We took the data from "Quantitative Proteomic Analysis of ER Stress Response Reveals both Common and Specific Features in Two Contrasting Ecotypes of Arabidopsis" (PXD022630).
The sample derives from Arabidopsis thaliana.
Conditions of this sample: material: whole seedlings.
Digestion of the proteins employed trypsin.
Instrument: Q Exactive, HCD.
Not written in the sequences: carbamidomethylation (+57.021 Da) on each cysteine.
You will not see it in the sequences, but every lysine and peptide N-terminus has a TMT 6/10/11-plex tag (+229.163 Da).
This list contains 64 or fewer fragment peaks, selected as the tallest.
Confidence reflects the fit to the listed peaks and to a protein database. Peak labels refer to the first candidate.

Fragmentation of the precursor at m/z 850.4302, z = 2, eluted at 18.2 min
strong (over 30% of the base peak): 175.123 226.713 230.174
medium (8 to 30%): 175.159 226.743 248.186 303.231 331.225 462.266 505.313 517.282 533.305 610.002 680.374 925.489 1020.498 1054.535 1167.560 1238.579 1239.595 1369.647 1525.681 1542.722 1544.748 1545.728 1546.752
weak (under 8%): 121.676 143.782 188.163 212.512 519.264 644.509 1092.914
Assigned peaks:
* 175.123 = y1
* 230.174 = tag ion
* 303.231 = a1
* 331.225 = b1
* 462.266 = b2
* 505.313 = a3
* 517.282 = y5
* 533.305 = b3
* 680.374 = b4
* 925.489 = b7
* 1020.498 = y10
* 1054.535 = b8
* 1167.560 = y11
* 1238.579 = y12
* 1239.595 = y12 isotope
* 1369.647 = y13
Candidate sequences:
#1 TMAFSSAEEAAAER, 99%
Chemical formula: C68[13C]4H115N18[15N]O26S
Monoisotopic mass: 1698.8086 Da
Share of listed intensity explained: 49%
Bonds covered: 8 of 13
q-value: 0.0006
Precursor neutral mass: 1698.846 Da
Order taken from the database: S5-A7, A10-E13